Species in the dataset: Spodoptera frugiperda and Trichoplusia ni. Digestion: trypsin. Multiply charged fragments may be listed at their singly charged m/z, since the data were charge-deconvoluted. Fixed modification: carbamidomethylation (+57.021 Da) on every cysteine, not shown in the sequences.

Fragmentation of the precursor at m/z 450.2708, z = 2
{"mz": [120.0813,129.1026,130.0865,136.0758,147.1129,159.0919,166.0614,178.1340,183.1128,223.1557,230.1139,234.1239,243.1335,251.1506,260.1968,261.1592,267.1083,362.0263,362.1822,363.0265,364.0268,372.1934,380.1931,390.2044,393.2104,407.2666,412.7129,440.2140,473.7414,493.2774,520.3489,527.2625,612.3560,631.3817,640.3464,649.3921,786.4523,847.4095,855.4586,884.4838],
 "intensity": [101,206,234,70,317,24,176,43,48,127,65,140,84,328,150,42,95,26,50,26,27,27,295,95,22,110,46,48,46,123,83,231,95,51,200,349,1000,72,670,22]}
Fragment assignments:
147.1129 → y1 +K
260.1968 → y2 +L
407.2666 → y3 +F
520.3489 → y4 +I
649.3921 → y5 +E
786.4523 → y6 +H
251.1506 → b2 +LH
380.1931 → b3 +E
493.2774 → b4 +I
640.3464 → b5 +F
129.1026 → y1-H2O
130.0865 → y1-NH3
631.3817 → y5-H2O
362.1822 → b3-H2O
223.1557 → a2
243.1335 → int. EI
261.1592 → int. IF
267.1083 → int. HE
372.1934 → int. EIF-H2O
390.2044 → int. EIF
527.2625 → int. HEIF
120.0813 → imm. F
Putative peptide: LHEIFLK
Confidence: 0.99
Monoisotopic mass: 898.5276 Da | Intensity explained: 72% | Observed mass: 898.527 Da | Residues whose order the peaks leave open: none